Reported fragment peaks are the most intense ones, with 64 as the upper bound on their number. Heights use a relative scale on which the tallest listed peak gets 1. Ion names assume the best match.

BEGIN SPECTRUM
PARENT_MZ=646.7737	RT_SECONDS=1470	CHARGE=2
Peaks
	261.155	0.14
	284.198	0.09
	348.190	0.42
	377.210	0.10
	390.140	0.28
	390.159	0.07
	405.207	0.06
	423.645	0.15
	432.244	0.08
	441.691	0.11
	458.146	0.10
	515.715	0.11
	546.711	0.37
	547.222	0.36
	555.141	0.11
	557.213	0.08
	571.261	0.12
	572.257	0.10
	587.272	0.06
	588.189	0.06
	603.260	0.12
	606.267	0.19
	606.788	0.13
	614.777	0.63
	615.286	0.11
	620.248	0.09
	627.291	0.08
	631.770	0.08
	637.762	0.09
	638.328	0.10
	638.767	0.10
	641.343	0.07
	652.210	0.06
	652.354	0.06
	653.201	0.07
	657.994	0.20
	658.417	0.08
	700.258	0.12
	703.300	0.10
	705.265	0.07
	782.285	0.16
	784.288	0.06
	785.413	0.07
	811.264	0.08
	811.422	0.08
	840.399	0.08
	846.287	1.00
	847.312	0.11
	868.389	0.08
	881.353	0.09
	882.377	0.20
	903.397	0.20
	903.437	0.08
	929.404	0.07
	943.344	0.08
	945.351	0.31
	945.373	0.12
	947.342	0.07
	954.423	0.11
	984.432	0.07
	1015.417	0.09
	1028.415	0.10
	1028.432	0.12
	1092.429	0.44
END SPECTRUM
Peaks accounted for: 390.140 [y2 +Y(ph)K], 652.210 [y4 +M(ox)D], 846.287 [y6 +GH], 423.645 [y6^2], 945.351 [y7 +V], 1092.429 [y8 +F], 546.711 [y8^2], 603.260 [y9^2 +L], 348.190 [b3 +SLF], 641.343 [b6 +VGH], 903.397 [b8 +M(ox)D], 782.285 [y6-64], 881.353 [y7-64], 614.777 [p-64^2], 637.762 [p-18^2]
Assignment: SLFVGHM(ox)DY(ph)K
Confidence: 99%
Could also be: none
Elemental formula: C55H82N13O19PS
Calculated monoisotopic mass: 1291.5308 Da
Share of listed intensity explained: 47%
Bond coverage: 6 of 9
Protein match: GTP-binding protein 4 (GTPBP4, Q9BZE4)
Taxon: Homo sapiens
Measured neutral mass: 1291.533 Da

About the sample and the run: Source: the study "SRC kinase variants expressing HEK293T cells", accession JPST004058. Organism of origin: Homo sapiens. The sample: strain: HEK293T; material: cell lysate; extract: TiO2 phosphopeptide enrichment. For digestion, trypsin was used.